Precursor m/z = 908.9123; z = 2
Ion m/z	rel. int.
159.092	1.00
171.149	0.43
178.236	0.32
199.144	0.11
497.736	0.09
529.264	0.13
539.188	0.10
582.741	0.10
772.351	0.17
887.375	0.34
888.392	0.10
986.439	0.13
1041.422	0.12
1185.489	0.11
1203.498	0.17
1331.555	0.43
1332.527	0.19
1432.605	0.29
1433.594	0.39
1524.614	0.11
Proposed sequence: VVWTEDTVDNEHMNK 99%
Molecular formula: C77H117N21O28S; Calculated monoisotopic mass: 1815.8098 Da; Explained intensity: 65%; Bonds covered: 7 of 14; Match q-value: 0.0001; Neutral mass: 1815.810 Da
Assignments:
| m/z | ion |
|---|---|
| 159.092 | imm(W) |
| 171.149 | a2 |
| 1331.555 | y11 |
| 887.375 | y7 |
| 1432.605 | y12 |
| 772.351 | y6 |
| 986.439 | y8 |
| 529.264 | y4 |
| 199.144 | b2 |
| 1185.489 | y10-NH3 |

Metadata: The study covers Spodoptera frugiperda and Trichoplusia ni. Conditions of this sample: strain: High Five; material: cells; extract: tryptic peptides, high pH reversed-phase prefractionated; method: MaxQuant Andromeda peak list, HCD FTMS. The sample was digested using trypsin. Processing: isotope clusters collapsed and converted to charge 1; other peaks left as measured.